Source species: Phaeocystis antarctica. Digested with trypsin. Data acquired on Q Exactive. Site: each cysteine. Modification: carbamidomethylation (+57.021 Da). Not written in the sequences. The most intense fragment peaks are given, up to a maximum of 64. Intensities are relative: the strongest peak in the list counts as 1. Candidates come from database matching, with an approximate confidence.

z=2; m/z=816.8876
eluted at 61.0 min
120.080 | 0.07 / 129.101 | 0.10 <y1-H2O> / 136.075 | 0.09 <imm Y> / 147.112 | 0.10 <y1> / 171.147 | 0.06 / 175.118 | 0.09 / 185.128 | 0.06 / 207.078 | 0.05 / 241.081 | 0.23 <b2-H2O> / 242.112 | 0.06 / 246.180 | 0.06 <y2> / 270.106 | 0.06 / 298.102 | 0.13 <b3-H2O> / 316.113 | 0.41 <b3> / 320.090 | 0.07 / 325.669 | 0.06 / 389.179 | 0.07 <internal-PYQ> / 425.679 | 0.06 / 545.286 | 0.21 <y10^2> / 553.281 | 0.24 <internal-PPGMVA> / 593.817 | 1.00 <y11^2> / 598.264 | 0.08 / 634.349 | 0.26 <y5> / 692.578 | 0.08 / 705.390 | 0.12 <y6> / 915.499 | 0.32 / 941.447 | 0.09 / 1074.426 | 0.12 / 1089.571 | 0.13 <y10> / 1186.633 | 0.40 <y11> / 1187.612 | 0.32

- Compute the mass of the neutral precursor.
  In daltons, 1631.761, from (m/z − 1.00728) × 2.

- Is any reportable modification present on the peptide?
  No, nothing to report.

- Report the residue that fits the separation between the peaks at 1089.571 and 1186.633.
  The interval measures 97.062 and matches proline (P), residue mass 97.053.

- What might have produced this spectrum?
  1. EEGMPPGMVAPYQVK (firm, 99%)

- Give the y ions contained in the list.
  y1, y2, y5, y6, y10 and y11.

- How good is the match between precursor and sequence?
  Taking 816.8917 as the calculated m/z, the error equals -5.0 ppm.